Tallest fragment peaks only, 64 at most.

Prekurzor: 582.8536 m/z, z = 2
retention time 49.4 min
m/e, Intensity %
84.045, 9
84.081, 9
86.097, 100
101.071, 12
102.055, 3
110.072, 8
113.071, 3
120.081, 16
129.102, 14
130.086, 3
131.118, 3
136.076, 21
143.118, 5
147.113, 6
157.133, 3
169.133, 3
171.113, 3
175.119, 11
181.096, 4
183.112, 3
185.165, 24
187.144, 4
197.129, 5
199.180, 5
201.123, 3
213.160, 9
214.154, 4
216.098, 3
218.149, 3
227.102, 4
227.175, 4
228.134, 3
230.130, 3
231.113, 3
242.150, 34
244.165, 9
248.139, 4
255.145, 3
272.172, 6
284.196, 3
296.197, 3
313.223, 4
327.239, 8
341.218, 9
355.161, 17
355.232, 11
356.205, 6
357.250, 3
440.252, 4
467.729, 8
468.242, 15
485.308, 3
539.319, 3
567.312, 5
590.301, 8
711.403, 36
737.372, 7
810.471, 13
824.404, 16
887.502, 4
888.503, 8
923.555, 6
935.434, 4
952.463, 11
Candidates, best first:
* AGIIVPEQLPK	99%
Chemical formula: C54H93N13O15 | Monoisotopic mass: 1163.6914 Da | Error: +1.1 ppm | Intensity explained: 60% | Bonds covered: 7 of 10 | Measured neutral mass: 1163.693 Da | Residues the ladder does not order: A1-I3, P6-E7
Matched peaks:
147.113 → y1
244.165 → y2
357.250 → y3
485.308 → y4
711.403 → y6
356.205 → y6 2+
810.471 → y7
923.555 → y8
242.150 → b3
355.232 → b4
129.102 → y1-H2O
130.086 → y1-NH3
101.071 → a2
214.154 → a3
327.239 → a4
143.118 → int GI-CO
169.133 → int VP-CO
171.113 → int GI
197.129 → int VP
199.180 → int II-CO
227.102 → int PE
227.175 → int II
284.196 → int GII
355.161 → int PEQ
468.242 → int PEQL
84.045 → immonium E-H2O
84.081 → immonium K-NH3
86.097 → immonium L/I
102.055 → immonium E
Looks chimeric with: VLQSFGNFPR [z=2] - y1 175.119, b2 213.160, y2 272.172, b3 341.218, y5 590.301, y6 737.372, y7 824.404, y8 952.463

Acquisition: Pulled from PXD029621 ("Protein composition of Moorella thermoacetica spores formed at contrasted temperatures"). Organism(s): Moorella thermoacetica ATCC 39073. Experimental condition: strain: ATCC 39073; material: spores; treatment: sporulation at 55 °C; medium: meat liver agar; extract: total spore protein extract. Digestion enzyme: trypsin. Instrument: Exactive Plus; fragmentation: HCD.